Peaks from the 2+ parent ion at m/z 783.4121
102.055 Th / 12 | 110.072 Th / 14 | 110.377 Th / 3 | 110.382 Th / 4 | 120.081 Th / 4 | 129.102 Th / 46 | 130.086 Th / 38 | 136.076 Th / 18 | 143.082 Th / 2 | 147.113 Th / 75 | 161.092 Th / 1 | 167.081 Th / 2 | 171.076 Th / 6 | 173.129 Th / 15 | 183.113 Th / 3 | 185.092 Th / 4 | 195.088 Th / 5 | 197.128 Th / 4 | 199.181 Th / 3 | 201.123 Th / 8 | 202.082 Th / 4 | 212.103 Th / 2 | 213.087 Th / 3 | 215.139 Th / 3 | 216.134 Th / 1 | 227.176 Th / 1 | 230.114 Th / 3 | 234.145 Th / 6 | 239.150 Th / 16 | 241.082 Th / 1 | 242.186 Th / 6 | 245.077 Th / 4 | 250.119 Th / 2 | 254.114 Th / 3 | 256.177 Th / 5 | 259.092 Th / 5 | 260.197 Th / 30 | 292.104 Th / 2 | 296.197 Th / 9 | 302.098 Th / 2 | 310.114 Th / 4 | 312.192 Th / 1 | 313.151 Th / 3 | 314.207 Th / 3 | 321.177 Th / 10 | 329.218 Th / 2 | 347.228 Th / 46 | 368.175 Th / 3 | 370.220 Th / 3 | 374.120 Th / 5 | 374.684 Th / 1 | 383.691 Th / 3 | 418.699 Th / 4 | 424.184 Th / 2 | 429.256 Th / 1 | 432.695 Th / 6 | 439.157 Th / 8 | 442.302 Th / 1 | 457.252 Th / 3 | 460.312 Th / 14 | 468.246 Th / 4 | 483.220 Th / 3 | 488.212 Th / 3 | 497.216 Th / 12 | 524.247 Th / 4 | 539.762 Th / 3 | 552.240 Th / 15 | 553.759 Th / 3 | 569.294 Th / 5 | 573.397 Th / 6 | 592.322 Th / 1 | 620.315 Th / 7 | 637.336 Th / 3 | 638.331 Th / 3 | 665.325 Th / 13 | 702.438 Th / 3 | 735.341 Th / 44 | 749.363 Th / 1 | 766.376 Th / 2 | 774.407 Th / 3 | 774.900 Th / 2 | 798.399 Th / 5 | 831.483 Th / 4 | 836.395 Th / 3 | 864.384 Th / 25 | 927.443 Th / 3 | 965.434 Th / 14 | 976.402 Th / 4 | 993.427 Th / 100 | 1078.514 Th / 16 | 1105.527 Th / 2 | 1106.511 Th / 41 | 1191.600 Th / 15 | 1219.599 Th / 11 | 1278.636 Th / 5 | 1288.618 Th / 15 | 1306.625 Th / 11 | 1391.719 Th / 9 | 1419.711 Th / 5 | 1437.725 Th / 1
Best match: VRNSYDEEIISLK
Match confidence: near certain, 99%
PTMs: none
Chemical formula: C68H112N18O24
Error: -0.0 ppm
Bonds covered: 11 of 12
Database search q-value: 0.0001
Measured neutral mass: 1564.810 Da
Order taken from the database: V1-R2
Interpreted peaks:
y1 147.113
y2 260.197
y3 347.228
y4 460.312
y5 573.397
y6 702.438
y7 831.483
b2 256.177
b3 370.220
b4 457.252
b5 620.315
b6 735.341
b6^2 368.175
b7 864.384
b7^2 432.695
b8 993.427
b8^2 497.216
b9 1106.511
b9^2 553.759
b10 1219.599
b11 1306.625
b12 1419.711
y1-H2O 129.102
y1-NH3 130.086
y2-H2O 242.186
y3-H2O 329.218
y4-H2O 442.302
b2-NH3 239.150
b7-NH3^2 424.184
b8-NH3 976.402
b8-H2O^2 488.212
b11-H2O 1288.618
a4 429.256
a5 592.322
a7 836.395
a8 965.434
a9 1078.514
a10 1191.600
a11 1278.636
a12 1391.719
parent-H2O^2 774.407
parent-NH3^2 774.900
int IS-CO 173.129
int IS-H2O 183.113
int II-CO 199.181
int IS 201.123
int NS 202.082
int II 227.176
int EE-H2O 241.082
int DE 245.077
int EE 259.092
int IIS-H2O 296.197
int IIS 314.207
int DEE 374.120
Imm-E 102.055
Imm-Y 136.076
Likely also present: HGDEIITSTTSNYETQTFSSK/3 at m/z 782.70, with b2 195.088, y2 234.145, b3 310.114, y3 321.177, b4 439.157, y4 468.246, b5 552.240, y5 569.294, b6 665.325, b7 766.376, y7 798.399, y8 927.443

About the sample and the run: The biological material was derived from Mus musculus. The sample: fraction: SAX fraction pH 3. Proteins were proteolysed with trypsin. Frag. method: HCD.